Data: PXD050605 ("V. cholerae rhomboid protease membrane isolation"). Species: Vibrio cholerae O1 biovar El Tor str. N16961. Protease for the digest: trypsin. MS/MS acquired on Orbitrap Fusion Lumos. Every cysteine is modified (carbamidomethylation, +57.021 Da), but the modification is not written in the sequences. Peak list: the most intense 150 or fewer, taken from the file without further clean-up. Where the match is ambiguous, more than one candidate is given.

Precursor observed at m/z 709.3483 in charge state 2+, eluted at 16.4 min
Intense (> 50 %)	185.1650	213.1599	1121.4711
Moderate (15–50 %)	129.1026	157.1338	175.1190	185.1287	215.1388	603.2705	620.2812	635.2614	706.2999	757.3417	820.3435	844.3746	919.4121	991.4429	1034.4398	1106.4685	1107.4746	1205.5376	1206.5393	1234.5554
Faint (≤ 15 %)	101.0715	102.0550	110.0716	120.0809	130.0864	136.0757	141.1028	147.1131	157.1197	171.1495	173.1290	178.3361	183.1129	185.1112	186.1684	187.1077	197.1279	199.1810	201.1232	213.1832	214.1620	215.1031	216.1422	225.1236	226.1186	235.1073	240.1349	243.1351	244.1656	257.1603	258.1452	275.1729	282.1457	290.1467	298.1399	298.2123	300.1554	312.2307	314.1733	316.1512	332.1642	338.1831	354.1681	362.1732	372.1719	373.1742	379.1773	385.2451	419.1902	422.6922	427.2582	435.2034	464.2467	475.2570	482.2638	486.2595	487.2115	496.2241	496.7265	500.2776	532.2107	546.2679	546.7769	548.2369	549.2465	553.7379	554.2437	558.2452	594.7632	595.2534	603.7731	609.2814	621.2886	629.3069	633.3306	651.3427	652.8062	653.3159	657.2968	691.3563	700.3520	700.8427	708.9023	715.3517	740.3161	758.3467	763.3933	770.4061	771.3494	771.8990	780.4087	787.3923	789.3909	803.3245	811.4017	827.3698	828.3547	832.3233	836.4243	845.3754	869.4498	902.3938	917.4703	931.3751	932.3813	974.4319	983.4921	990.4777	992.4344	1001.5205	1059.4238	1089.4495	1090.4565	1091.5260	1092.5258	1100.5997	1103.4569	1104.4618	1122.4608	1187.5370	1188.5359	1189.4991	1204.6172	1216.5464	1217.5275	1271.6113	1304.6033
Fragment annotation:
y1 +K 147.1131
y2 +Q 275.1729
y3 +C 435.2034
y4 +N 549.2465
y5 +A 620.2812
y6 +H 757.3417
y6^2 379.1773
y7 +S 844.3746
y7^2 422.6922
y8 +F 991.4429
y8^2 496.2241
y9 +D 1106.4685
y9^2 553.7379
y10 +V 1205.5376
y10^2 603.2705
y11 +V 1304.6033
y11^2 652.8062
b2 +LV 213.1599
b3 +V 312.2307
b4 +D 427.2582
b8 869.4498
b9 +N 983.4921
y1-18 129.1026
y1-17 130.0864
y2-18 257.1603
y2-17 258.1452
y6-17 740.3161
y9-17 1089.4495
y10-18 1187.5370
y10-17^2 594.7632
b7-18 780.4087
a2 185.1650
precursor-18^2 700.3520
precursor-17^2 700.8427
internal VD-28 187.1077
internal VD 215.1031
internal FS 235.1073
internal VVD 314.1733
internal VDF 362.1732
imm(Q) 101.0715
imm(H) 110.0716
imm(F) 120.0809
a2 M+1 186.1684
b2 M+1 214.1620
y8^2 M+1 496.7265
y9^2 M+1 554.2437
y10^2 M+1 603.7731
y5 M+1 621.2886
y6 M+1 758.3467
y7 M+1 845.3754
y9-17 M+1 1090.4565
y9 M+1 1107.4746
y10 M+1 1206.5393
Best candidate: LVVDFSHANCQK
Confidence in the match: 99%
Modified residues: only the fixed ones
Matched intensity: 44%
Backbone bonds with an ion: 11 of 11
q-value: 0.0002
Protein match: Phospho-2-dehydro-3-deoxyheptonate aldolase (VC_1507, Q9KRX6)
Order taken from the database: none